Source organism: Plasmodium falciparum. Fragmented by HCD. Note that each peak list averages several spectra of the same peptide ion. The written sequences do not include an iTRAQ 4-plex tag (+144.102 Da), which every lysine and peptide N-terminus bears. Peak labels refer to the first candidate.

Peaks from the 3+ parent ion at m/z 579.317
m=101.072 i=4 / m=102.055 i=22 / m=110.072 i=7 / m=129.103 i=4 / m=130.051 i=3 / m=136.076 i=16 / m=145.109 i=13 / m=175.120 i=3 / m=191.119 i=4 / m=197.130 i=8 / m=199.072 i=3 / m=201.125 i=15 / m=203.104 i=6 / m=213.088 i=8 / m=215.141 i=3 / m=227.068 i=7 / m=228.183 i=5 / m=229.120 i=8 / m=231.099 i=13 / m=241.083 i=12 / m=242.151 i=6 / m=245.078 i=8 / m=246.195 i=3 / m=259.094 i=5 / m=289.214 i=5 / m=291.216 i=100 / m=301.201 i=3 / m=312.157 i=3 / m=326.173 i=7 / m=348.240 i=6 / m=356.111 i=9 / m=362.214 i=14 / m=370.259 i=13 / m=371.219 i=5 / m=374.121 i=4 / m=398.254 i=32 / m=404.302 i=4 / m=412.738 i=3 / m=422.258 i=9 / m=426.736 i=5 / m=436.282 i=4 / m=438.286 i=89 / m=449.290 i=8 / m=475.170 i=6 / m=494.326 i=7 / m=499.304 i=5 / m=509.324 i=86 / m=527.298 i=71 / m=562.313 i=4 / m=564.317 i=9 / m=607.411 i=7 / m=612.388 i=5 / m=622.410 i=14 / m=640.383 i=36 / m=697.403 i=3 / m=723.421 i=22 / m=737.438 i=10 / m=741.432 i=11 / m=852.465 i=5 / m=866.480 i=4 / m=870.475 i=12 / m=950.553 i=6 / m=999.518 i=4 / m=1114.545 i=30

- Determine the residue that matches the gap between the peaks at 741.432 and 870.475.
  Subtraction gives 129.043, which matches the residue mass of glutamate (E) (129.043).

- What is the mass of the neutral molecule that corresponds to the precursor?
  Taking the proton mass 1.00728 off the m/z and then multiplying by 3 gives 1734.929 Da.

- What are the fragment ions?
  y1	291.216
y2	438.286
y3	509.324
y4	622.410
y5	737.438
y6	866.480
b3	398.254
b4	527.298
b5	640.383
b6	741.432
b7	870.475
b8	999.518
b9	1114.545
b6-H2O	723.421
b7-H2O	852.465
a3	370.259
a4	499.304
a5	612.388
int(PV)	197.130
int(VE-CO)	201.125
int(TE-CO)	203.104
int(TE-H2O)	213.088
int(LT)	215.141
int(ED-H2O)	227.068
int(VE)	229.120
int(TE)	231.099
int(EE-H2O)	241.083
int(ED)	245.078
int(EE)	259.094
int(PVE)	326.173
int(EED-H2O)	356.111
int(EED)	374.121
int(TEED)	475.170
Imm-E	102.055
intact tag	145.109

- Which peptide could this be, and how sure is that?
  GPVELTEEDIAFK - 0.99

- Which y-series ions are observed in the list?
  y1, y2, y3, y4, y5 and y6.

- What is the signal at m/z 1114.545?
  m/z 1114.545, ion b9, the first 9 residues (GPVELTEED), charge 1+.

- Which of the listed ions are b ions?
  b3, b4, b5, b6, b7, b8 and b9.